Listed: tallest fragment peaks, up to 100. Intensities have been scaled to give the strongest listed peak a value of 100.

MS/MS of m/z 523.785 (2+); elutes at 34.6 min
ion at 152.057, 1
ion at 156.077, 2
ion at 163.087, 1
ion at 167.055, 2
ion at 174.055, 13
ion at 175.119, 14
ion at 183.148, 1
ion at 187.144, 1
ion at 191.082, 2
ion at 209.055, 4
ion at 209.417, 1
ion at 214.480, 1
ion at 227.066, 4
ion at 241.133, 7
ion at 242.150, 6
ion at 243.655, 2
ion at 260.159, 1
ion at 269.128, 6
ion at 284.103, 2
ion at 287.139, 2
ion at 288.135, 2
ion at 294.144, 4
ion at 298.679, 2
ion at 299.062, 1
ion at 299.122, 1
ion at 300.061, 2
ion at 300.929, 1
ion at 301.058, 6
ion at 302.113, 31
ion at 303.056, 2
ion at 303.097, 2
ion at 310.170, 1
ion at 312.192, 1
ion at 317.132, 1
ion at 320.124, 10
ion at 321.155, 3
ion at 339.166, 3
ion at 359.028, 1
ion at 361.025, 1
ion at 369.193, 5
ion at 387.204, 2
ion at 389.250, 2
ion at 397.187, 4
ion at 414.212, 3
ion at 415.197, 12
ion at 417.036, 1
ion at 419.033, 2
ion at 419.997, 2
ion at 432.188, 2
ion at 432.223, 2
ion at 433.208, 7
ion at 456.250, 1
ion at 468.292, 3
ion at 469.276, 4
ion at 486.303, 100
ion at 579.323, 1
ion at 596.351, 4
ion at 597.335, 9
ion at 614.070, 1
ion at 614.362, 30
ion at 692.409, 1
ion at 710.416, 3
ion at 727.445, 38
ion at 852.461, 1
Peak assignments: 175.119 -> y1 +R | 389.250 -> y2 +K[hydroxyisobutyryl] | 486.303 -> y3 +P | 614.362 -> y4 +Q | 433.208 -> b4 | 468.292 -> y3-H2O | 469.276 -> y3-NH3 | 596.351 -> y4-H2O | 597.335 -> y4-NH3 | 415.197 -> b4-H2O | 242.150 -> a3 | 312.192 -> int(PK[hydroxyisobutyryl])
Likeliest peptide: ATPYQPK[hydroxyisobutyryl]R (prob. 90%)
Chemical formula: C47H75N13O14
Intensity explained: 49%
Cleavages seen: 4 of 7
Neutral mass: 1045.555 Da
Stretches of unproven order: A1-Y4

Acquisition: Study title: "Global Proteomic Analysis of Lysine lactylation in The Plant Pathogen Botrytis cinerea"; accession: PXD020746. Experimental condition: organism: Botrytis cinerea; strain: B05.10; material: mycelium; genotype: wild type; medium: YEPD; extract: anti-lactyllysine enriched tryptic peptides. Proteolysis was carried out with trypsin. Peptides were fragmented with HCD and the spectra were recorded on Q Exactive HF.